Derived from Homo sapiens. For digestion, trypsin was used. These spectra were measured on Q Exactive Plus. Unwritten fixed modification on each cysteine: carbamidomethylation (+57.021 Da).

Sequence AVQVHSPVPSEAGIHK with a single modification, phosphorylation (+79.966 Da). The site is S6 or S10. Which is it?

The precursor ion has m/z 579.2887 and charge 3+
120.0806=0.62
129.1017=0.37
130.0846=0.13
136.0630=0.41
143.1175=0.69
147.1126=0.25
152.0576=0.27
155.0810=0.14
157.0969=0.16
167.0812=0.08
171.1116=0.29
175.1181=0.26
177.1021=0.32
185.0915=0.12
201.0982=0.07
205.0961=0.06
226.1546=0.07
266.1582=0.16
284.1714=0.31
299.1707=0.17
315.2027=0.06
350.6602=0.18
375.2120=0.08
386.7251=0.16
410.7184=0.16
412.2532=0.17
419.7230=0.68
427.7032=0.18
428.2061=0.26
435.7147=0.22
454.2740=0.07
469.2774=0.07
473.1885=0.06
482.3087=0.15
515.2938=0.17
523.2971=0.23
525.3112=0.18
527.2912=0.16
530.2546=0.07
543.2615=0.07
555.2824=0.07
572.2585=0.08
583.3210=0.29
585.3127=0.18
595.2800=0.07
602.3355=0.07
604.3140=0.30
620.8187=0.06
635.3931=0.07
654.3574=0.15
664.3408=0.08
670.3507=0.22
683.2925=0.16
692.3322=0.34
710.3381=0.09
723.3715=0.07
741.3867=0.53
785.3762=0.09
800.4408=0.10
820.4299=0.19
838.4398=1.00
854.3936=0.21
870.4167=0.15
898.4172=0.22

S6 carries the modification: AVQVHS[Phospho]PVPSEAGIHK. The assignment to S6 agrees with y8(2+) at 419.7230, y7 at 741.3867 and y8 at 838.4398, while the assignment to S10 does not.

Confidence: almost certain, 99%
Fragment ions:
129.1017: y1-H2O
130.0846: y1-NH3
143.1175: a2
147.1126: y1
157.0969: internal PS-CO
167.0812: internal PS-H2O
171.1116: b2
185.0915: internal PS
266.1582: y2-H2O
284.1714: y2
299.1707: b3
410.7184: y8-H2O(2+)
419.7230: y8(2+)
454.2740: y4
525.3112: y5
604.3140: b6-H3PO4
620.8187: y12-H3PO4(2+)
654.3574: y6
710.3381: y13-H2O(2+)
723.3715: y7-H2O
741.3867: y7
800.4408: b8-H3PO4
820.4299: y8-H2O
838.4398: y8
870.4167: a8
898.4172: b8